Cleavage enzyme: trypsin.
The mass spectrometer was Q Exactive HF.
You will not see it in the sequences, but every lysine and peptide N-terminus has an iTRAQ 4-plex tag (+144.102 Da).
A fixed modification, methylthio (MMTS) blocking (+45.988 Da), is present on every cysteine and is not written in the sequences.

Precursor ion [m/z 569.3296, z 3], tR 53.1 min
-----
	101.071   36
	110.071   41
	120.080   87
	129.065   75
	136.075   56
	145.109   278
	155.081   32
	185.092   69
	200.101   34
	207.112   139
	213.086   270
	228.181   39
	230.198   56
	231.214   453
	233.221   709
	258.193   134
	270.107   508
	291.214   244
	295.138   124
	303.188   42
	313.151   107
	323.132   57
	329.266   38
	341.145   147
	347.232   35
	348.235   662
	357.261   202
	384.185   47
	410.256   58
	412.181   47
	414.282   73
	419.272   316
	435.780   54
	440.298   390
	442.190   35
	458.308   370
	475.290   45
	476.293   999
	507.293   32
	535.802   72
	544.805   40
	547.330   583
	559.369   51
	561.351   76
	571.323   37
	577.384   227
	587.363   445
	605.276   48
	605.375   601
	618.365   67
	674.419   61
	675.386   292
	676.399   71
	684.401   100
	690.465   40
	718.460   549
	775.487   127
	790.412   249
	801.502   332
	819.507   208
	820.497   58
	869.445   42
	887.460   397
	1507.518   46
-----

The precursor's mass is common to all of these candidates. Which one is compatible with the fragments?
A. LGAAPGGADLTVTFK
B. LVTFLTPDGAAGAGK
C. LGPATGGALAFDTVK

The answer is B, LVTFLTPDGAAGAGK. Totals of matched b and y ions: 2 for A, 15 for B and 2 for C.

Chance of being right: 99%
Peak labels: y4 476.293, y2 348.235, b4 605.375, y5 547.330, b5 718.460, internal PDG 270.107, b4-H2O 587.363, y9 887.460, b3-H2O 440.298, b3 458.308, b6-H2O 801.502, y3 419.272, y7 675.386, cleaved tag 145.109, internal PD 213.086, y8 790.412, y1 291.214, a4 577.384, b6 819.507, b2 357.261, internal PDGA 341.145, b1 258.193, F immonium 120.080, internal GA 129.065, internal PD-CO 185.092, y6 618.365, a1 230.198, internal PDGAA 412.181, a5 690.465, a2 329.266, internal GA-CO 101.071, internal GAA 200.101